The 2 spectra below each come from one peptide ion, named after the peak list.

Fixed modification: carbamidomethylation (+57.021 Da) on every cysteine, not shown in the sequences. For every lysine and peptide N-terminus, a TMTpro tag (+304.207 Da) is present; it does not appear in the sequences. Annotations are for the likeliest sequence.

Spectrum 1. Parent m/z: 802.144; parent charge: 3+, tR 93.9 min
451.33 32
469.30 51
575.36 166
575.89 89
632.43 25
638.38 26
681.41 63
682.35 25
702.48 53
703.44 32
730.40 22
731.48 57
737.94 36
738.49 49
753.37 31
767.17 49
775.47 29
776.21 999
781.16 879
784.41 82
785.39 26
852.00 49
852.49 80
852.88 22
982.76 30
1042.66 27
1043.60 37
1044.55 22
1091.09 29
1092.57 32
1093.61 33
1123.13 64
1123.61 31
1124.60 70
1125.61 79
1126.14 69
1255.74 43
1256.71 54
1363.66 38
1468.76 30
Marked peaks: 469.30 -> b3++ | 575.36 -> b5++ | 681.41 -> b7++ | 737.94 -> b8++ | 852.00 -> b10++ | 1043.60 -> y9 | 1125.61 -> y10-NH3 | 1255.74 -> y11
Best match: EAKPDLVLLDLM(ox)LPGR
Est. probability: 90%
Competing matches: none close
Modified residues: oxidation on M12 | Calculated monoisotopic mass: 2403.4056 Da | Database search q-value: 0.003 | Stretches of unproven order: E1-K3, P4-D5, L6-V7, L9-D10, L11-R16

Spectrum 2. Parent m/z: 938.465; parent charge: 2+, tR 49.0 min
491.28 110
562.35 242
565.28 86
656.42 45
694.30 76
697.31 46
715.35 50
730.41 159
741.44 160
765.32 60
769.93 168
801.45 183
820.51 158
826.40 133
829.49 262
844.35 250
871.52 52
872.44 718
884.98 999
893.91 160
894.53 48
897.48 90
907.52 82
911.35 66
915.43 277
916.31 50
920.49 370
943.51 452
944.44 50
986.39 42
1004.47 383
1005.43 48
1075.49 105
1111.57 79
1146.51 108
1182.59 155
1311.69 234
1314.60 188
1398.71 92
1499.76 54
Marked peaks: 491.28 -> b2 | 694.30 -> y7 | 730.41 -> b5 | 765.32 -> y8 | 801.45 -> b6 | 915.43 -> y10-H2O | 943.51 -> b8 | 1004.47 -> y11 | 1075.49 -> y12 | 1111.57 -> b10 | 1146.51 -> y13 | 1311.69 -> b12 | 1314.60 -> y15 | 1398.71 -> b13 | 1499.76 -> b14
Best match: ADAPAAAAPAAESTGTEA
Est. probability: 90%
Competing matches: ADAPAAAAAPAESTGTEA, 5%
More than one peptide fits the precursor and some of the fragments.
Modified residues: only the fixed ones | Calculated monoisotopic mass: 1874.9182 Da | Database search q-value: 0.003 | Organism: Streptomyces formicae | Stretches of unproven order: A1-D2, P4-A5, P9-A10, G15-A18

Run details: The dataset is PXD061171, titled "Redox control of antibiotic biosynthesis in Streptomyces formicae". Taxonomy: Streptomyces formicae. Sample conditions: material: whole-cell biomass; medium: SFM agar; time: 5 days growth. Proteins were subjected to digestion with trypsin. The instrument in this experiment was Orbitrap Eclipse; ions were fragmented by CID.